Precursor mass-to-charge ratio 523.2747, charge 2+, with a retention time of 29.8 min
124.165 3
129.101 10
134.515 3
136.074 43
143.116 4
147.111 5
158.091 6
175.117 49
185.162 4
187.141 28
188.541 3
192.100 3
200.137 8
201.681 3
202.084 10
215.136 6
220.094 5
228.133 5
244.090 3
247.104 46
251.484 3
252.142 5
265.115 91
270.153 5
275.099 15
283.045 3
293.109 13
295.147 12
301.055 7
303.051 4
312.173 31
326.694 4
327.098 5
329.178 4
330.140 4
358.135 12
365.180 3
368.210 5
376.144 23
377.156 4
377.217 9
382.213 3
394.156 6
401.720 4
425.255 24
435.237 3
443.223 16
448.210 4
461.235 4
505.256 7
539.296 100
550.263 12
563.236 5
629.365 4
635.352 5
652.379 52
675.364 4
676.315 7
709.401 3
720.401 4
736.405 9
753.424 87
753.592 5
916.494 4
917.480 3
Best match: EYTINLHR (high)
Elemental formula: C46H72N14O14 | Theoretical neutral mass: 1044.5352 Da | Error: -0.4 ppm | Matched intensity: 73% | Bond coverage: 7 of 7 | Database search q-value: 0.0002 | Residues the ladder does not order: none
Fragment assignments: {"136.074": "imm Y", "158.091": "y1-NH3", "175.117": "y1", "187.141": "internal-TI-CO", "200.137": "internal-IN-CO", "215.136": "internal-TI", "228.133": "internal-IN", "265.115": "a2", "270.153": "y4++", "275.099": "b2-H2O", "293.109": "b2", "295.147": "y2-NH3", "312.173": "y2", "326.694": "y5++", "329.178": "internal-TIN", "368.210": "y6-H2O++", "376.144": "b3-H2O", "377.217": "y6++", "394.156": "b3", "425.255": "y3", "539.296": "y4", "635.352": "y5-NH3", "652.379": "y5", "736.405": "y6-NH3", "753.424": "y6", "916.494": "y7"}

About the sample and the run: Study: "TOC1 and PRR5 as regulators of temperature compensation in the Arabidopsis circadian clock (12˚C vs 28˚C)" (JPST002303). The sample material stems from Arabidopsis thaliana. Proteins were cut into peptides with trypsin. The mass spectrometer used was Orbitrap Exploris 480, with HCD as the fragmentation method.